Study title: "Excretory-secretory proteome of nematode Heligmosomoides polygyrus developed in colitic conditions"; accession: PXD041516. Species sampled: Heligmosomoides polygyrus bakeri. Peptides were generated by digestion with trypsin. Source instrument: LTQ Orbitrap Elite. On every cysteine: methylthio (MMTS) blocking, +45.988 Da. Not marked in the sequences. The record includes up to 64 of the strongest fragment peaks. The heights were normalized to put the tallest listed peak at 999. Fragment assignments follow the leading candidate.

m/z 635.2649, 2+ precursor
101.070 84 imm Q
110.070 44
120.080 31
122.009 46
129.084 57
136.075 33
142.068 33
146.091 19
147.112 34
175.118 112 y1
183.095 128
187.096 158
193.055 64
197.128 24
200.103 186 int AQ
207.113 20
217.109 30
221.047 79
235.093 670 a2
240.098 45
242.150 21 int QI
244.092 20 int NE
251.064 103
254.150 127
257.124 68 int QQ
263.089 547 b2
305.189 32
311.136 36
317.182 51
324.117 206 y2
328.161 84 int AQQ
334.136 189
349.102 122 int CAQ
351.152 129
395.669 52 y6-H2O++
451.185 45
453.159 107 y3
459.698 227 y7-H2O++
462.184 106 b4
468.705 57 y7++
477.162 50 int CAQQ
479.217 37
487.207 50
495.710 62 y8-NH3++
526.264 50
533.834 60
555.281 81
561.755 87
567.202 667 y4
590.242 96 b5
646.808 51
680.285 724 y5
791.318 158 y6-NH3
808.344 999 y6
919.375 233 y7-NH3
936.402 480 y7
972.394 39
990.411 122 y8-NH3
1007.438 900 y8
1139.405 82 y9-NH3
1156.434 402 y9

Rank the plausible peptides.
LCAQQINECR (very strong)

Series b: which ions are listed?
b2, b4 and b5.

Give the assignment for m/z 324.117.
The peak at m/z 324.117 is the ion y2, which here means the last 2 residues (CR), charge 1+.